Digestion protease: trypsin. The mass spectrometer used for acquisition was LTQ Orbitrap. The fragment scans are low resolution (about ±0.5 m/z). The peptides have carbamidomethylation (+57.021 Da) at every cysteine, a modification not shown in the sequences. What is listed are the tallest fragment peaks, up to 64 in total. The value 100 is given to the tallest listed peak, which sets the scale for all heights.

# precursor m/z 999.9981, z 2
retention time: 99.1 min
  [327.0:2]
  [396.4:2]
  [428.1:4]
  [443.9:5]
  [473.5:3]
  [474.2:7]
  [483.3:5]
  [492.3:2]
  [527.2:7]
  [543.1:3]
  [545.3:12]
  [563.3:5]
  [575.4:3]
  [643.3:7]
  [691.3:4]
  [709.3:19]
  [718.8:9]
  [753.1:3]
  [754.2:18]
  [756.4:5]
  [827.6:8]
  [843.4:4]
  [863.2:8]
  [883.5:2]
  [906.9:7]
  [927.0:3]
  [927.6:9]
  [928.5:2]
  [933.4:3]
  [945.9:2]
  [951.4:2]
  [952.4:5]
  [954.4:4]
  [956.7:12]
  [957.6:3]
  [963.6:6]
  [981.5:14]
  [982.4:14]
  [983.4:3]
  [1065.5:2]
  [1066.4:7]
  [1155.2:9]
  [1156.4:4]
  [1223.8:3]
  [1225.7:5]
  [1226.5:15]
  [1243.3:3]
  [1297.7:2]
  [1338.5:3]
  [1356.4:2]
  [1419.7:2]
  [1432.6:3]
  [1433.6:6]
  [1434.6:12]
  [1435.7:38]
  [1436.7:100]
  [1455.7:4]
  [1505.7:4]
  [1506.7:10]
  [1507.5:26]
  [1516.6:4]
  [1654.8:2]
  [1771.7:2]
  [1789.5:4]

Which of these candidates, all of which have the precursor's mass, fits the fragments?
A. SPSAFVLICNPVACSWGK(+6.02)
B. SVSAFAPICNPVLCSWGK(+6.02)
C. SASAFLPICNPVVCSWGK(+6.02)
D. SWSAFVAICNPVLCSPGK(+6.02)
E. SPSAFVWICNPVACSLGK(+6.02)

SVSAFAPICNPVLCSWGK(+6.02), labeled B. Matches (b and y ions) = 8 for A, 23 for B, 8 for C, 3 for D and 3 for E.

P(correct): 99%
Matched peaks:
m/z 483.3: y4
m/z 643.3: y5
m/z 756.4: y6
m/z 952.4: y8
m/z 1066.4: y9
m/z 1226.5: y10
m/z 1436.7: y12
m/z 718.8: y12²⁺
m/z 1507.5: y13
m/z 754.2: y13²⁺
m/z 1654.8: y14
m/z 906.9: y16²⁺
m/z 956.7: y17²⁺
m/z 492.3: b5
m/z 563.3: b6
m/z 933.4: b9
m/z 1516.6: b14
m/z 1419.7: y12-NH3
m/z 474.2: b5-H2O
m/z 545.3: b6-H2O
m/z 1225.7: b12-H2O
m/z 1338.5: b13-H2O
m/z 1771.7: b16-H2O